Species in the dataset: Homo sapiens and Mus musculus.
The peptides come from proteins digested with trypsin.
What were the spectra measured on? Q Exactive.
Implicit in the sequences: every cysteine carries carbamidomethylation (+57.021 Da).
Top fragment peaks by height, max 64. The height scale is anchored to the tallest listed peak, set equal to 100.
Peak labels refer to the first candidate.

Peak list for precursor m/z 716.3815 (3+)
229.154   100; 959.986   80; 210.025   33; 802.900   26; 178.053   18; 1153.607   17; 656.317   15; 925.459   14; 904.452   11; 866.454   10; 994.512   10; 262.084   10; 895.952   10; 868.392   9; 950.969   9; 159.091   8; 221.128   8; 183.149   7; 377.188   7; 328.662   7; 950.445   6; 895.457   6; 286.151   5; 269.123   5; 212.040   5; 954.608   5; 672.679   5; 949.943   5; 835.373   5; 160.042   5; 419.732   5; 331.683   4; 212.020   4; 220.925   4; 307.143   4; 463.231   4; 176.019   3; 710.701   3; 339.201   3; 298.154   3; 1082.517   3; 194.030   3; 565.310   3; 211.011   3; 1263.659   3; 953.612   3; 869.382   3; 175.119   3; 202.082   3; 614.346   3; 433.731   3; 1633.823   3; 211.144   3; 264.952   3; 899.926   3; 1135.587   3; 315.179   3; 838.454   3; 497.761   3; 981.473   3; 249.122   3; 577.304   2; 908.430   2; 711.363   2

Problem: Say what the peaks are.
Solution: 229.154 [y2 +PL], 1153.607 [y9], 577.304 [y9^2], 286.151 [b2 +ER], 656.317 [b5 +PLC], 328.662 [b5^2], 377.188 [b6^2 +P], 866.454 [b7 +L], 433.731 [b7^2], 994.512 [b8 +Q], 497.761 [b8^2], 802.900 [b13^2], 959.986 [b15^2 +WK], 211.144 [y2-H2O], 1263.659 [y10-H2O], 1633.823 [y13-H2O], 269.123 [b2-NH3], 838.454 [a7], 710.701 [precursor-NH3^3], 315.179 [int(WK)], 339.201 [int(PLQ)], 159.091 [immonium W]

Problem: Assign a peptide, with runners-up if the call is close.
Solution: ERPLCPLQPQNRDWKPL - 99%

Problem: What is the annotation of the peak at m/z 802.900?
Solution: m/z 802.900: b13^2, the first 13 residues (ERPLCPLQPQNRD), charge 2+.

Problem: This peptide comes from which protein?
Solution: Clustered mitochondria protein homolog (CLUH, O75153, Homo sapiens), residues 196 to 212 (other genes whose proteins hold it: 1).

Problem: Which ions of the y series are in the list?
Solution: y2 and y9.

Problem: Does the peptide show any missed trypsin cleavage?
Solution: 1, C-terminal to R12.